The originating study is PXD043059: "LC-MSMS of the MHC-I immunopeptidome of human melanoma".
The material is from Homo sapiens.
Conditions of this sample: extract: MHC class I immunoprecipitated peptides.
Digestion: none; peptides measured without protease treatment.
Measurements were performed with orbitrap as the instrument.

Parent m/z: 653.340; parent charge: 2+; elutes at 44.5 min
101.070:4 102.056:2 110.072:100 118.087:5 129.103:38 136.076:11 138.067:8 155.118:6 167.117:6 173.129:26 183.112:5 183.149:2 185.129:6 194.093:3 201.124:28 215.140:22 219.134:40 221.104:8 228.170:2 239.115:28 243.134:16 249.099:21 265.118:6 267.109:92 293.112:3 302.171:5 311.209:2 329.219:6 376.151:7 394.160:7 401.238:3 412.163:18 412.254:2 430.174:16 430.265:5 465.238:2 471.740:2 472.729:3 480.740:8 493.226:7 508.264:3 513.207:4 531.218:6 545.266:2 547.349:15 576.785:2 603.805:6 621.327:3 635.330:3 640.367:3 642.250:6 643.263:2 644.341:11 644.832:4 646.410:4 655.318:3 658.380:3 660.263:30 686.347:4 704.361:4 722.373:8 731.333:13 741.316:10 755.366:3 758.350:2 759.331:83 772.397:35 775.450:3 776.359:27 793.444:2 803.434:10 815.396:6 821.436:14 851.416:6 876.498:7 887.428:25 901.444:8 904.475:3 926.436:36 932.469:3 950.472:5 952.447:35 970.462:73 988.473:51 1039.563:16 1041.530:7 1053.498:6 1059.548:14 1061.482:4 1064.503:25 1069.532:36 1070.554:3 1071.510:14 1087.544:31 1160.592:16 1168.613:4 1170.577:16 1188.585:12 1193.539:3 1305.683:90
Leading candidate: HEYTEVKTVTV [99%]
Mods: none; Formula: C58H92N14O20; Theoretical neutral mass: 1304.6612 Da; Bond coverage: 10 of 10; Organism: Homo sapiens; Residues the ladder does not order: none
Ions assigned:
| m/z | ion |
|---|---|
| 118.087 | y1 |
| 219.134 | y2 |
| 547.349 | y5 |
| 646.410 | y6 |
| 775.450 | y7 |
| 876.498 | y8 |
| 1039.563 | y9 |
| 1168.613 | y10 |
| 267.109 | b2 |
| 430.174 | b3 |
| 531.218 | b4 |
| 660.263 | b5 |
| 759.331 | b6 |
| 887.428 | b7 |
| 988.473 | b8 |
| 1087.544 | b9 |
| 1188.585 | b10 |
| 201.124 | y2-H2O |
| 401.238 | y4-H2O |
| 249.099 | b2-H2O |
| 412.163 | b3-H2O |
| 513.207 | b4-H2O |
| 642.250 | b5-H2O |
| 741.316 | b6-H2O |
| 970.462 | b8-H2O |
| 1069.532 | b9-H2O |
| 1170.577 | b10-H2O |
| 239.115 | a2 |
| 731.333 | a6 |
| 1059.548 | a9 |
| 1160.592 | a10 |
| 644.341 | parent-H2O²⁺ |
| 644.832 | parent-NH3²⁺ |
| 228.170 | int(VK) |
| 265.118 | int(YT) |
| 293.112 | int(EY) |
| 302.171 | int(TVT) |
| 311.209 | int(VKT-H2O) |
| 329.219 | int(VKT) |
| 376.151 | int(EYT-H2O) |
| 394.160 | int(EYT) |
| 430.265 | int(KTVT) |
| 102.056 | imm E |
| 110.072 | imm H |
| 136.076 | imm Y |
Probable co-eluting peptide: LEYEPRSGEQV (2+), giving b2 243.134, y7 772.397, y8 901.444, y9 1064.503, y10 1193.539